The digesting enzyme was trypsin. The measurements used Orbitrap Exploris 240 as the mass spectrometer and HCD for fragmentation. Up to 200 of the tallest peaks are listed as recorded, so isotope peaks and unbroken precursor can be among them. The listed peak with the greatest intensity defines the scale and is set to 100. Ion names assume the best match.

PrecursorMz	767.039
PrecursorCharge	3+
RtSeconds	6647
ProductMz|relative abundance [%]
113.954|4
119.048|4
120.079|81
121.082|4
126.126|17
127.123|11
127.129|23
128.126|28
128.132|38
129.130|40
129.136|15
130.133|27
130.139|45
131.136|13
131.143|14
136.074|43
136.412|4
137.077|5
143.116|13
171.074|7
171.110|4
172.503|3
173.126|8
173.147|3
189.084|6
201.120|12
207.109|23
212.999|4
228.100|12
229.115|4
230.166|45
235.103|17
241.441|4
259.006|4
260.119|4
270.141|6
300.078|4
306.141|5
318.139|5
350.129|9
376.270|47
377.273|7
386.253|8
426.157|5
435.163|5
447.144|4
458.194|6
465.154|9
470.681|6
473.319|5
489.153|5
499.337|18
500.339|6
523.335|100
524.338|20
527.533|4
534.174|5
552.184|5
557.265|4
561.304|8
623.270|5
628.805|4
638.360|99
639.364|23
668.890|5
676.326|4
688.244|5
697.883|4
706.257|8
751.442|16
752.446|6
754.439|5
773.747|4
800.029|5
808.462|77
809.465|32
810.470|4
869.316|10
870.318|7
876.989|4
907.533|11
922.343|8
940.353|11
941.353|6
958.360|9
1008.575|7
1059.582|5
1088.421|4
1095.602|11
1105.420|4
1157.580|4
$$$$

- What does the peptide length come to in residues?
  The peptide is 19 residues long.

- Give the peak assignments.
  m/z 376.270: y1
m/z 523.335: y2
m/z 638.360: y3
m/z 751.442: y4
m/z 808.462: y5
m/z 907.533: y6
m/z 1008.575: y7
m/z 1095.602: y8
m/z 235.103: b2
m/z 350.129: b3
m/z 465.154: b4
m/z 552.184: b5
m/z 958.360: b9
m/z 1105.420: b10
m/z 697.883: y11-H2O²⁺
m/z 447.144: b4-H2O
m/z 534.174: b5-H2O
m/z 869.316: b8-H2O
m/z 940.353: b9-H2O
m/z 207.109: a2
m/z 143.116: internal GI-CO
m/z 171.074: internal TS-H2O
m/z 171.110: internal GI
m/z 173.126: internal TV-CO
m/z 189.084: internal TS
m/z 201.120: internal TV
m/z 229.115: internal ID
m/z 260.119: internal TSA
m/z 306.141: internal SAF
m/z 120.079: imm. F
m/z 136.074: imm. Y
m/z 230.166: cleaved tag
m/z 126.126: reporter
m/z 127.123: reporter
m/z 127.129: reporter
m/z 128.126: reporter
m/z 128.132: reporter
m/z 129.130: reporter
m/z 129.136: reporter
m/z 130.133: reporter
m/z 130.139: reporter
m/z 131.136: reporter
m/z 131.143: reporter
m/z 121.082: imm. F 13C
m/z 137.077: imm. Y 13C
m/z 377.273: y1 13C
m/z 524.338: y2 13C
m/z 639.364: y3 13C
m/z 752.446: y4 13C
m/z 809.465: y5 13C
m/z 810.470: y5 13C2
m/z 870.318: b8-H2O 13C
m/z 941.353: b9-H2O 13C

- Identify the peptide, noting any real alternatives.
  #1 YADDSFTSAFVSTVGIDFK(+229.16) - 99%

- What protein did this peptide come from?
  Ras-related protein Rab-3C (Rab3c, P62823), residues 50 to 68; the same sequence is also encoded elsewhere (other genes: 1).

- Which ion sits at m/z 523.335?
  That peak, m/z 523.335, is y2: the last 2 residues (FK), charge 1+.